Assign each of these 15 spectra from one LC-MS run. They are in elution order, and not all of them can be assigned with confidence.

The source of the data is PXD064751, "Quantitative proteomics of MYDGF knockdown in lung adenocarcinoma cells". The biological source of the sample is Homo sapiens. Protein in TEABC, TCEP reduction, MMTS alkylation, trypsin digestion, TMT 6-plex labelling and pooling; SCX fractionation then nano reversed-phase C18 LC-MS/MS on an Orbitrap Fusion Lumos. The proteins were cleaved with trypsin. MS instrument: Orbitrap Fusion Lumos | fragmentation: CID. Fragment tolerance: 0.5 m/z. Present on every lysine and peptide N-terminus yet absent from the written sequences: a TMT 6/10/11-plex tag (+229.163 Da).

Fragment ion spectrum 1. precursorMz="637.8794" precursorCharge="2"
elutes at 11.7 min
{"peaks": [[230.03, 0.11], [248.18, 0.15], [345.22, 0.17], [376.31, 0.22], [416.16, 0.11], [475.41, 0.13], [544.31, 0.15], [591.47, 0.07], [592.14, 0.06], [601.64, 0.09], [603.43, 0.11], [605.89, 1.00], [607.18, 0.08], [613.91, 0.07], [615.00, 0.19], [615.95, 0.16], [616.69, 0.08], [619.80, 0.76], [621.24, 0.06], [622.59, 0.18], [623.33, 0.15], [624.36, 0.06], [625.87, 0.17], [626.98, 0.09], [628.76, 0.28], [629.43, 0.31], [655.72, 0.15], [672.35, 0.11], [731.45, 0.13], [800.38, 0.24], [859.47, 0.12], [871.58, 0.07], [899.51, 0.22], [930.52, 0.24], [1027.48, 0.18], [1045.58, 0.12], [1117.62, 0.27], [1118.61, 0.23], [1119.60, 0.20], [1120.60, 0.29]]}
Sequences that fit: {"DAQQQVK": "90%"}
PTMs: only the fixed ones | Calculated monoisotopic mass: 1273.7396 Da | Backbone bonds with an ion: 6 of 6 | Species: Homo sapiens | Stretches of unproven order: none
Fragment annotation:
- 345.22: b1
- 376.31: y1
- 416.16: b2
- 475.41: y2
- 544.31: b3
- 603.43: y3
- 628.76: precursor-H2O^2
- 672.35: b4
- 731.45: y4
- 800.38: b5
- 859.47: y5
- 871.58: a6
- 899.51: b6
- 930.52: y6

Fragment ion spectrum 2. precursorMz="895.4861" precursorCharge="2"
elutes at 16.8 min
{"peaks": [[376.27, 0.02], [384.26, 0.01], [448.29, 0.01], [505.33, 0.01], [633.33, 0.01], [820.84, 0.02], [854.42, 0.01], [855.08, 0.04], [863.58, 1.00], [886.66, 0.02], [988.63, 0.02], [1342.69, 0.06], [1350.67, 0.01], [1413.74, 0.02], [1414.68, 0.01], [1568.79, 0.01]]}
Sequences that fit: {"M(+15.99)APQENQLQEK": "90%"}
PTMs: oxidation on M1 | Calculated monoisotopic mass: 1788.9446 Da | Backbone bonds with an ion: 5 of 10 | Species: Homo sapiens | Stretches of unproven order: P3-L8
Fragment annotation:
- 376.27: y1
- 448.29: b2
- 505.33: y2
- 633.33: y3
- 1342.69: y9
- 1413.74: y10
- 1414.68: b10

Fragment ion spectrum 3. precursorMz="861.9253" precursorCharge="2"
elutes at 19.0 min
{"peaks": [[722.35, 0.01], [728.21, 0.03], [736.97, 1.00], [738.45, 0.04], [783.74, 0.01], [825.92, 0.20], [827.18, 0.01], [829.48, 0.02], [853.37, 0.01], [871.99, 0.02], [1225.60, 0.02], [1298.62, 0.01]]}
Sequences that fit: unidentified

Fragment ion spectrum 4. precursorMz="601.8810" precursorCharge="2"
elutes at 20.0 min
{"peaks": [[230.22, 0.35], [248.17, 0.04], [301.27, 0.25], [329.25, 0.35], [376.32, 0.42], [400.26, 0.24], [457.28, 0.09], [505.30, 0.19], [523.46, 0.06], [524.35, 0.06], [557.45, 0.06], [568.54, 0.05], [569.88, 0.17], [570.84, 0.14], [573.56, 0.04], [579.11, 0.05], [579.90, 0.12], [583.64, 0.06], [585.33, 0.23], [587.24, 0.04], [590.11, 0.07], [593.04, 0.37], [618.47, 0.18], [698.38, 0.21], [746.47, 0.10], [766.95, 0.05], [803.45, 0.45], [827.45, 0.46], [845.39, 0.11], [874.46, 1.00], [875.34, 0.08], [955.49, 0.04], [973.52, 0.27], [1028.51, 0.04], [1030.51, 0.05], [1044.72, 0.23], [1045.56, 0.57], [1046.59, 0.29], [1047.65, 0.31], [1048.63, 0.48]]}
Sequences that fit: {"VAGQLEK": "95%"}
PTMs: only the fixed ones | Calculated monoisotopic mass: 1201.7436 Da | Backbone bonds with an ion: 6 of 6 | Species: Homo sapiens | Stretches of unproven order: none
Fragment annotation:
- 301.27: a1
- 329.25: b1
- 376.32: y1
- 400.26: b2
- 457.28: b3
- 505.30: y2
- 585.33: b4
- 593.04: precursor-H2O^2
- 618.47: y3
- 698.38: b5
- 746.47: y4
- 803.45: y5
- 827.45: b6
- 874.46: y6
- 875.34: y6+i

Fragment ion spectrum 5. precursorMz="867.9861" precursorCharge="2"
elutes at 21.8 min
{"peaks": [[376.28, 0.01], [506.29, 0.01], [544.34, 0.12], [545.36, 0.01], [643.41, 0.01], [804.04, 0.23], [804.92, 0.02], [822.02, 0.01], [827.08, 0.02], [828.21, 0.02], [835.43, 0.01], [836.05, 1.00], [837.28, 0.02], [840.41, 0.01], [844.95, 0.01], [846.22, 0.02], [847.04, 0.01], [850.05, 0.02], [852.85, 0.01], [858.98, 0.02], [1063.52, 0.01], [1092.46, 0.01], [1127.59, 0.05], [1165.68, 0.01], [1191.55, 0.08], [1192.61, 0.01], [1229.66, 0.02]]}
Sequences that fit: {"EM(+15.99)PM(+15.99)QTLVPAK": "70%", "EFHTTGLAWSK": "10%", "something unlisted": "20%"}
Fragment annotation (first sequence):
- 376.28: y1
- 544.34: y3
- 545.36: y3+i
- 643.41: y4
- 858.98: precursor-H2O^2
- 1092.46: b7
- 1191.55: b8
- 1192.61: b8+i

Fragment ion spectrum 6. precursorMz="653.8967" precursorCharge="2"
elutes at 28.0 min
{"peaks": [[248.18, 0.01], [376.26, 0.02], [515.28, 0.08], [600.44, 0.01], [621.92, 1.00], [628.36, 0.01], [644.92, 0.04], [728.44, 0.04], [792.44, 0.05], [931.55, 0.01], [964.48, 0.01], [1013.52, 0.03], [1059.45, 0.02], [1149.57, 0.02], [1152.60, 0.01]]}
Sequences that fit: {"LGDIM(+15.99)GVK": "90%"}
PTMs: oxidation on M5 | Calculated monoisotopic mass: 1305.7732 Da | Backbone bonds with an ion: 4 of 7 | Species: Homo sapiens | Stretches of unproven order: G2-D3, M5-V7
Fragment annotation:
- 376.26: y1
- 628.36: b4
- 644.92: precursor-H2O^2
- 792.44: y5
- 931.55: b7
- 964.48: y7

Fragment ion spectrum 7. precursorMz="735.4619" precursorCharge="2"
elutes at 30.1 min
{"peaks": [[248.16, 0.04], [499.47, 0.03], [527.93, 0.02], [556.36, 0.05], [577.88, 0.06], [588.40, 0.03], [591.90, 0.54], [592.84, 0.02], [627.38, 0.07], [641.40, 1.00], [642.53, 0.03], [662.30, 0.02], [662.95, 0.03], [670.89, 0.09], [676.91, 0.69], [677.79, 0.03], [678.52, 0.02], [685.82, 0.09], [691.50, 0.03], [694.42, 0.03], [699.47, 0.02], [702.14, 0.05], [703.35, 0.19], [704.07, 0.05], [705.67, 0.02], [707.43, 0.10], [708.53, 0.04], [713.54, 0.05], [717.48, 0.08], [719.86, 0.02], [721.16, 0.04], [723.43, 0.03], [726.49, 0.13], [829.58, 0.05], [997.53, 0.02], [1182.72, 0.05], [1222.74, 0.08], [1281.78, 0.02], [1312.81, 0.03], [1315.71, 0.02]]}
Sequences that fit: unidentified

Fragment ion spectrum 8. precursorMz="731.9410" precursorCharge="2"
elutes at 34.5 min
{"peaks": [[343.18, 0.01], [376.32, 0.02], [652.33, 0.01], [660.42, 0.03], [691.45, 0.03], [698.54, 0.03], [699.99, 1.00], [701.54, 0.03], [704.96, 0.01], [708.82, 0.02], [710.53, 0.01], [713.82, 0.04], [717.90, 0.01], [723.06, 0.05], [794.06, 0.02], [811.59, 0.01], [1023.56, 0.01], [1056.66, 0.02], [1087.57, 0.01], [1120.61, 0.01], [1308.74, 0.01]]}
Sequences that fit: {"INQILM(+15.99)EK": "90%"}
PTMs: oxidation on M6 | Calculated monoisotopic mass: 1461.8631 Da | Backbone bonds with an ion: 3 of 7 | Species: Homo sapiens | Stretches of unproven order: I1-I4, M6-E7
Fragment annotation:
- 376.32: y1
- 652.33: y3
- 698.54: b4
- 723.06: precursor-H2O^2
- 811.59: b5
- 1087.57: b7

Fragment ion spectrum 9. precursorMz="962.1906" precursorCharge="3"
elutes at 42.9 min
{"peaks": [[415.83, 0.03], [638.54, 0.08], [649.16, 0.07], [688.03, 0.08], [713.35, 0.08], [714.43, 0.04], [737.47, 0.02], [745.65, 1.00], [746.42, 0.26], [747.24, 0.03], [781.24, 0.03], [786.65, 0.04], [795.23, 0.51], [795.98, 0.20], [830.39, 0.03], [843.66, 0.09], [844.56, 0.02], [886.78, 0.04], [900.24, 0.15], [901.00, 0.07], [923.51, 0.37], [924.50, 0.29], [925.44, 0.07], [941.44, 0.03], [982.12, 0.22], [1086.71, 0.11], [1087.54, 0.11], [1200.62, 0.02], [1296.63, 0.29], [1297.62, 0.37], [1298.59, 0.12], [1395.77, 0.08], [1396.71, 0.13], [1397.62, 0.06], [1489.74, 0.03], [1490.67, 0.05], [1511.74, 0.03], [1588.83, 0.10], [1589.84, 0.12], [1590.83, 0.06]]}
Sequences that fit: {"LTRDDFLGQVDVPLYPLPTENPR": "90%"}
PTMs: only the fixed ones | Calculated monoisotopic mass: 2883.5333 Da | Backbone bonds with an ion: 9 of 22 | Species: Homo sapiens | Stretches of unproven order: L1-D5, F6-Q9, P16-L17, P18-R23
Fragment annotation:
- 415.83: b5^2
- 638.54: b9^2
- 649.16: y11^2
- 688.03: b10^2
- 713.35: y6
- 714.43: y6+i
- 745.65: b11^2
- 795.23: b12^2
- 830.39: b5
- 843.66: b13^2
- 900.24: b14^2
- 923.51: y8
- 1086.71: b17^2
- 1296.63: y11
- 1395.77: y12
- 1489.74: b11
- 1588.83: b12

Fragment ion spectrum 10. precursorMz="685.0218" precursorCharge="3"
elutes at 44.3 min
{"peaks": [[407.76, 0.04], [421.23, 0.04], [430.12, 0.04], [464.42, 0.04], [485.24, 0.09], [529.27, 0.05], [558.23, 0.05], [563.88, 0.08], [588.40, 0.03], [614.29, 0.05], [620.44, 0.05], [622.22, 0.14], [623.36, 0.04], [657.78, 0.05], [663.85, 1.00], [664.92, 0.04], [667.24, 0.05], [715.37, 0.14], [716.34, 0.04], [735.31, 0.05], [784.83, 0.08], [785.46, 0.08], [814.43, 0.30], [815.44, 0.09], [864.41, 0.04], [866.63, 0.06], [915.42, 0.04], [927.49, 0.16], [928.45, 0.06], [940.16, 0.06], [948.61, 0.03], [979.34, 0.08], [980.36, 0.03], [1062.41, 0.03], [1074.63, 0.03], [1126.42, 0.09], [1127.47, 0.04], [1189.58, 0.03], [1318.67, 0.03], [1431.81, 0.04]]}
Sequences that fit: {"EVAWVIFDEIHYM(+15.99)R": "99%"}
PTMs: oxidation on M13 | Calculated monoisotopic mass: 2052.0342 Da | Backbone bonds with an ion: 11 of 13 | Species: Homo sapiens | Stretches of unproven order: E1-A3
Fragment annotation:
- 485.24: y3
- 529.27: b3
- 563.88: y8^2
- 620.44: y9^2
- 622.22: y4
- 623.36: y4+i
- 715.37: b4
- 735.31: y5
- 784.83: b11^2
- 814.43: b5
- 815.44: b5+i
- 864.41: y6
- 866.63: b12^2
- 927.49: b6
- 928.45: b6+i
- 940.16: b13^2
- 979.34: y7
- 980.36: y7+i
- 1074.63: b7
- 1126.42: y8
- 1127.47: y8+i
- 1189.58: b8
- 1318.67: b9
- 1431.81: b10

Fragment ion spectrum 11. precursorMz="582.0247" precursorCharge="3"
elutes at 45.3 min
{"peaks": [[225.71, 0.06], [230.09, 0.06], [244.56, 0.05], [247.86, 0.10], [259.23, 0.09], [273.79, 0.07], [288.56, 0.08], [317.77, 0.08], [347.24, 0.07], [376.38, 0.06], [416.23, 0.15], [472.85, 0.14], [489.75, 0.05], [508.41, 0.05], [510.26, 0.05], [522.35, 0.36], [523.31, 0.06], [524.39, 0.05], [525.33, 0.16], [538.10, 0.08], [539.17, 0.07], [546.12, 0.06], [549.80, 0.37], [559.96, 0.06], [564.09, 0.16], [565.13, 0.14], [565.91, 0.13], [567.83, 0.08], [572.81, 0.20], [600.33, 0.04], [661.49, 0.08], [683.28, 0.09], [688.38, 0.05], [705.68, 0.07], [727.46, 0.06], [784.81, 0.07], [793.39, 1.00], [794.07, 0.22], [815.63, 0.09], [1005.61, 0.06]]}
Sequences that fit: not identified

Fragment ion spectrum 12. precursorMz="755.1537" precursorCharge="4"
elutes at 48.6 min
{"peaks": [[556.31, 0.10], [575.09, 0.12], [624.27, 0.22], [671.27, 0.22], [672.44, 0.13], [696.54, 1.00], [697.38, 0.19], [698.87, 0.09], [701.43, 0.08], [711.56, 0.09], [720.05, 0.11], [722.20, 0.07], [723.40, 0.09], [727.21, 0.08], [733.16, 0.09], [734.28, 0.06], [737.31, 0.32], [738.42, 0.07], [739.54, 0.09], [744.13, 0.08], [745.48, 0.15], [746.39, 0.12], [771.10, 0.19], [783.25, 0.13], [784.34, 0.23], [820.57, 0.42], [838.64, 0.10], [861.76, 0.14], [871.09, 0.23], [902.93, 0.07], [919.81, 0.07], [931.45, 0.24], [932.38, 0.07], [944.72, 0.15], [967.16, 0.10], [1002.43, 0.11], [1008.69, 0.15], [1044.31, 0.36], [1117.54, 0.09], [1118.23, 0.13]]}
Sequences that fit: {"IM(+15.99)SIVDPNRLGVVTFQAFIDFM(+15.99)SR": "90%"}
PTMs: oxidation on M2 and oxidation on M22 | Calculated monoisotopic mass: 3016.5717 Da | Backbone bonds with an ion: 9 of 23 | Species: Homo sapiens | Stretches of unproven order: I1-V12, F21-R24
Fragment annotation:
- 556.31: y4
- 671.27: y5
- 672.44: y5+i
- 739.54: y12^2
- 771.10: b12^2
- 784.34: y6
- 820.57: b13^2
- 871.09: b14^2
- 931.45: y7
- 932.38: y7+i
- 944.72: b15^2
- 1002.43: y8
- 1008.69: b16^2
- 1044.31: b17^2
- 1117.54: b18^2

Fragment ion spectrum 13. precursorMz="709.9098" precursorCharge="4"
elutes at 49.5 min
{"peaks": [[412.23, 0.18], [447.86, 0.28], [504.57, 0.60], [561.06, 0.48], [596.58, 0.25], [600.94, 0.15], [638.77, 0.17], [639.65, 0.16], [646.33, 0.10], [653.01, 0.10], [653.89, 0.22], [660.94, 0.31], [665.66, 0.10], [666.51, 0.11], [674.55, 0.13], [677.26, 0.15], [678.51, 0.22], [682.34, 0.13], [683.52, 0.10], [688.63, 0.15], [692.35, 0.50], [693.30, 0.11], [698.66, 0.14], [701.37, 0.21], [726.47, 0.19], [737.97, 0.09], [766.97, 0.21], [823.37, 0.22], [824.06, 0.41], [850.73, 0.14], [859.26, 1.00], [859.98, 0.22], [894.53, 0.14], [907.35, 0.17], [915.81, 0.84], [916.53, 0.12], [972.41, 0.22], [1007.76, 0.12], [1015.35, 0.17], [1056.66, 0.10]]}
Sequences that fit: {"ALLAAGPALIANGDELVAAVWPYRR": "90%"}
PTMs: only the fixed ones | Calculated monoisotopic mass: 2835.5962 Da | Backbone bonds with an ion: 6 of 24 | Species: Homo sapiens | Stretches of unproven order: A1-G6, P7-A8, A11-N12, D14-R25
Fragment annotation:
- 504.57: b9^2
- 561.06: b10^2
- 653.89: b12^2
- 726.47: b6
- 737.97: y12^2
- 823.37: y14^2 or b7
- 859.26: y15^2
- 894.53: b8
- 915.81: y16^2
- 972.41: y17^2 or b19-H2O^2
- 1007.76: y18^2 or b9

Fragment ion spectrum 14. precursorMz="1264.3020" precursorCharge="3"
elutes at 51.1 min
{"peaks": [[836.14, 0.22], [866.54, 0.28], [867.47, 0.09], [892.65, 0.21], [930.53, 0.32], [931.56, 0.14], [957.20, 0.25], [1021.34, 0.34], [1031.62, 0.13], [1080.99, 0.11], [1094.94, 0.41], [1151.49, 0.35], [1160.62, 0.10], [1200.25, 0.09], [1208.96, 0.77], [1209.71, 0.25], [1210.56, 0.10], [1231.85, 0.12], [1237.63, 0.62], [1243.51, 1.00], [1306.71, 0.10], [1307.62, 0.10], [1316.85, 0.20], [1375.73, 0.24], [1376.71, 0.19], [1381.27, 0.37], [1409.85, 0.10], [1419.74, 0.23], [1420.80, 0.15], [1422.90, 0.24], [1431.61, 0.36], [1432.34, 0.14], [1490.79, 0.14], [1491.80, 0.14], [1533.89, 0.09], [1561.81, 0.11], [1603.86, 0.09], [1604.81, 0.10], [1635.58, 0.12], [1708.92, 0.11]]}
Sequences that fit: {"ASFEEASNQLINHIEQFLDTNETPYFM(+15.99)K": "99%"}
PTMs: oxidation on M27 | Calculated monoisotopic mass: 3789.8602 Da | Backbone bonds with an ion: 13 of 27 | Species: Homo sapiens | Stretches of unproven order: A1-L10, T20-N21, P24-K28
Fragment annotation:
- 836.14: b13^2
- 892.65: b14^2
- 930.53: y5
- 931.56: y5+i
- 957.20: b15^2
- 1021.34: b16^2
- 1031.62: y6
- 1094.94: b17^2
- 1151.49: b18^2
- 1160.62: y7
- 1208.96: b19^2
- 1243.51: y18^2
- 1306.71: b10
- 1307.62: b10+i
- 1375.73: y9
- 1376.71: y9+i
- 1419.74: b11
- 1431.61: b23^2
- 1490.79: y10
- 1533.89: b12
- 1603.86: y11
- 1604.81: y11+i

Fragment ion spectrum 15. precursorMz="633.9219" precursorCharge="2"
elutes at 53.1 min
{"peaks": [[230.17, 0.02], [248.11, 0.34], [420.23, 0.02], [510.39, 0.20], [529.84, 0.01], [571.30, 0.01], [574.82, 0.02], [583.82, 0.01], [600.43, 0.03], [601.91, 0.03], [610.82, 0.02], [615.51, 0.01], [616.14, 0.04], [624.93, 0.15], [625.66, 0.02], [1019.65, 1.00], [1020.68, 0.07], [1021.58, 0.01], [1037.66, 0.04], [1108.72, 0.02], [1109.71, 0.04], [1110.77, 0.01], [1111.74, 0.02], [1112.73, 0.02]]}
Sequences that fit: unidentified